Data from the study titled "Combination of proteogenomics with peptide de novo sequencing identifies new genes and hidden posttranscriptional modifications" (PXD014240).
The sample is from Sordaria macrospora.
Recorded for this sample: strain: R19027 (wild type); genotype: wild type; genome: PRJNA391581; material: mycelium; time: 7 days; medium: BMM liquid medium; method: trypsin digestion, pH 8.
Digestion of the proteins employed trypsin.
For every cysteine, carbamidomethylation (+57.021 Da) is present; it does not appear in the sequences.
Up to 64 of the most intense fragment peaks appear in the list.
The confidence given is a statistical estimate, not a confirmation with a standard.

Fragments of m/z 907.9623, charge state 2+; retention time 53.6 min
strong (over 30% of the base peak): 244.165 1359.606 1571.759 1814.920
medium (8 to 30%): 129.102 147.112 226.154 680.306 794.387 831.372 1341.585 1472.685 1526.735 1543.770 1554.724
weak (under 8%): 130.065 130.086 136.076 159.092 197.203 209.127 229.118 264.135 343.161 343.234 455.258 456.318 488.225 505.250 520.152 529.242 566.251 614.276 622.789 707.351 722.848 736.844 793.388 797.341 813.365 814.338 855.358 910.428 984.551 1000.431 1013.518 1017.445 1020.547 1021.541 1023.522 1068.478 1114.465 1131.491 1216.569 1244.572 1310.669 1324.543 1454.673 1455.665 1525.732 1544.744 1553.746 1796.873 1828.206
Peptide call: QYGRPNDWNIDLVPK
Chance of being right: 0.99
Next best: n/a
Mods: none; Explained intensity: 84%; Cleavages seen: 9 of 14; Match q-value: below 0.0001; Protein: Rab GDP dissociation inhibitor (SMACR_01701, A0A8S9A132); Species: Sordaria macrospora; Measured neutral mass: 1813.910 Da; Residues the ladder does not order: Q1-R4, P5-D7
Annotated peaks: y1 = 147.112, y2 = 244.165, y3 = 343.234, y4 = 456.318, y8 = 984.551, y11 = 1310.669, b4 = 505.250, b7 = 831.372, b8 = 1017.445, b9 = 1131.491, b9^2 = 566.251, b10 = 1244.572, b10^2 = 622.789, b11 = 1359.606, b11^2 = 680.306, b12 = 1472.685, b12^2 = 736.844, b13 = 1571.759, y1-18 = 129.102, y1-17 = 130.086, y2-18 = 226.154, b4-17 = 488.225, b7-18 = 813.365, b7-17 = 814.338, b8-17 = 1000.431, b9-17 = 1114.465, b10-17^2 = 614.276, b11-18 = 1341.585, b12-18 = 1454.673, b12-17 = 1455.665, b13-18 = 1553.746, b13-17 = 1554.724, a2 = 264.135, a13 = 1543.770, parent = 1814.920, ID internal = 229.118, NID internal = 343.161, DWNI internal = 529.242, immonium Y = 136.076, immonium W = 159.092